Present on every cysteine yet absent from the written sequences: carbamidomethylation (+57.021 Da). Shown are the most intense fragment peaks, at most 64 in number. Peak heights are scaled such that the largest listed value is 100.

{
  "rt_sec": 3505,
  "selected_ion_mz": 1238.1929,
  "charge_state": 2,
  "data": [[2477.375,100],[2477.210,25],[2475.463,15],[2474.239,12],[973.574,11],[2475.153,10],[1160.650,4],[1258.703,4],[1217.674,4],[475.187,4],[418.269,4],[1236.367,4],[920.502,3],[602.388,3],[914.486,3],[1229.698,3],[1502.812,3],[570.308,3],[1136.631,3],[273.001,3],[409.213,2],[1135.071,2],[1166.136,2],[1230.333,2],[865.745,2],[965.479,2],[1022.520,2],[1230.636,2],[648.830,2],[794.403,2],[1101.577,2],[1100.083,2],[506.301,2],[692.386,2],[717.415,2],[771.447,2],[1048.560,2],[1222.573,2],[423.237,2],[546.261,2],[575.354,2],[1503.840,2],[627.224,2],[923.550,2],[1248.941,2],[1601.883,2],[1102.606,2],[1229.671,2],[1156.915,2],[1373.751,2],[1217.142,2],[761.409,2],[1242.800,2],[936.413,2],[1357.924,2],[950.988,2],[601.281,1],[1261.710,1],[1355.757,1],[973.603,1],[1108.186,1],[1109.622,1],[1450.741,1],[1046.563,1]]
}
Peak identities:
ion	m/z
y4+	418.27
y6+	602.39
y7+	717.42
y11+	1160.65
y12+	1217.67
y14+	1373.75
y15+	1502.81
y16+	1601.88
b5+	575.35
b7+	761.41
b9+	973.57
b10+	1102.61
b12+	1258.70
y14-H2O+	1355.76
b22-NH3++	1100.08
p-NH3++	1229.67
Best candidate: VKLAYDALVEGVGLQTTDALSAIK
P(correct): 0.90
Formula: C111H187N27O36 | Matched intensity: 16% | Bonds covered: 10 of 23 | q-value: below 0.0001 | From protein: 2,3-bisphosphoglycerate-independent phosphoglycerate mutase (gpmI, A0A3M7LCH8) | Protein positions: 197-220 | Protein's organism: Chryseobacterium nematophagum | Observed mass: 2474.371 Da

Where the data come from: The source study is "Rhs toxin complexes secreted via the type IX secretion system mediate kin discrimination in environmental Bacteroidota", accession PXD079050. Biological source: Chryseobacterium nematophagum. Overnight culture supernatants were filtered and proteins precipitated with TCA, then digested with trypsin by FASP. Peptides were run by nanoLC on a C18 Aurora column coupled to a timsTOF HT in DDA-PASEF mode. Recorded for this sample: material: culture supernatant (secreted proteins); time: overnight culture; extract: TCA precipitation. Digestion of the proteins employed trypsin. The peptides were measured on timsTOF HT.